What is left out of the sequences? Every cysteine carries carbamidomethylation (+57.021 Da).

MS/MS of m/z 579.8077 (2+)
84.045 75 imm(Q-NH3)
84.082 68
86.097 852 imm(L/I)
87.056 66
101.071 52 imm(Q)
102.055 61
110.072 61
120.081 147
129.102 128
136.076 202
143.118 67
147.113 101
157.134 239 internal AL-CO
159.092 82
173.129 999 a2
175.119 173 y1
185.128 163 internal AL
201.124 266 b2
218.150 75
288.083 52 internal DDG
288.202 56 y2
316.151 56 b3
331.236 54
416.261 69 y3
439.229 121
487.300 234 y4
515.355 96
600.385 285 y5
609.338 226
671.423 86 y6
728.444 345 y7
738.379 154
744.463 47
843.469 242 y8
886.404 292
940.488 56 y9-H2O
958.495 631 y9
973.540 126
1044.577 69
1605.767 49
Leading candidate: SLDDGALAQLR - 99%
Chemical formula: C48H83N15O18; Calculated monoisotopic mass: 1157.6041 Da; Measured neutral mass: 1157.601 Da; Residues whose order the peaks leave open: S1-L2

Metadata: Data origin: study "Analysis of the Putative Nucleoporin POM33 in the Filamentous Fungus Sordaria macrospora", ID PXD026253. The specimen is from Sordaria macrospora. Conditions of this sample: material: mycelium; medium: biomalt maize medium (BMM), liquid; time: 3 days growth; extract: anti-TagRFP-T pulldown, in-gel tryptic digest. Protein digestion was performed with trypsin. Instrument for these spectra: Q Exactive HF. Fragment m/z values are singly charged equivalents where a charge could be assigned, and as recorded otherwise.